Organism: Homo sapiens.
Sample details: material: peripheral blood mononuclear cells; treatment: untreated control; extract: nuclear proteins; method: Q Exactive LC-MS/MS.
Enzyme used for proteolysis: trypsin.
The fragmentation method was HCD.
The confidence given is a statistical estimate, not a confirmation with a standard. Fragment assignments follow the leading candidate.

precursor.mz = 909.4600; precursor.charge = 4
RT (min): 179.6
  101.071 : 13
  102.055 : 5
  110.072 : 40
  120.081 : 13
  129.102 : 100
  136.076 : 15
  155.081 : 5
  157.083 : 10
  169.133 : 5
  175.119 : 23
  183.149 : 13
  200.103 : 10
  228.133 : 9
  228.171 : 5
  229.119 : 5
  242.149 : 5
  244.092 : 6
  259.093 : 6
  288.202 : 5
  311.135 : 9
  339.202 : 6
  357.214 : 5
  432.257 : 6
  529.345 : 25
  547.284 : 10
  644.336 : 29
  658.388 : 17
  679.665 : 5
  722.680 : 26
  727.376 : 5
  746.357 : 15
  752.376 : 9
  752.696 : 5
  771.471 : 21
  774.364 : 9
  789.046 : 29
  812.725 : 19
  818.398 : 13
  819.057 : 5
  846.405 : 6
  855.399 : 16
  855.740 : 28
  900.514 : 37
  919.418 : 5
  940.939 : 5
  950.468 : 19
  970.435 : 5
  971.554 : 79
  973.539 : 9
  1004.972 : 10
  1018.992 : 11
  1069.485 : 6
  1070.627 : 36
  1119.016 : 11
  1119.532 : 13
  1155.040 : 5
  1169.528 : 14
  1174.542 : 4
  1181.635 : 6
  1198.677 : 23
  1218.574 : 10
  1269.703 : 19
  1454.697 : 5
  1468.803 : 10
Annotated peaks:
m/z 175.12: y1 +R
m/z 288.20: y2 +L
m/z 529.35: y4 +LQ
m/z 658.39: y5 +E
m/z 771.47: y6 +L
m/z 900.51: y7 +E
m/z 971.55: y8 +A
m/z 1070.63: y9 +V
m/z 1198.68: y10 +Q
m/z 1269.70: y11 +A
m/z 1468.80: y13 +AQ
m/z 228.17: b2 +KV
m/z 357.21: b3 +E
m/z 950.47: b16^2
m/z 1018.99: b17^2 +H
m/z 679.67: b17^3
m/z 722.68: b18^3 +E
m/z 746.36: b19^3 +A
m/z 789.05: b20^3 +Q
m/z 1218.57: b21^2 +A
m/z 812.73: b21^3
m/z 855.40: b22^3 +Q
m/z 339.20: b3-H2O
m/z 1174.54: b20-NH3^2
m/z 200.10: internal-QA
m/z 228.13: internal-QV
m/z 229.12: internal-VE
m/z 242.15: internal-LQ
m/z 259.09: internal-EE
m/z 101.07: imm Q
m/z 102.06: imm E
m/z 110.07: imm H
m/z 855.74: b22^3+i
Call: KVEELQAC[Carbamidomethyl]VETARQEQHEAQAQVAELELQLR at M+1
Confidence: fairly confident, 85%
Formula: C152H253N47O54S; Intensity explained: 62%; Bonds covered: 16 of 30; Source protein: Nuclear mitotic apparatus protein 1 (NUMA1, Q14980); Order not fixed by the main ion series: K1-V2, E4-Q16, L28-Q29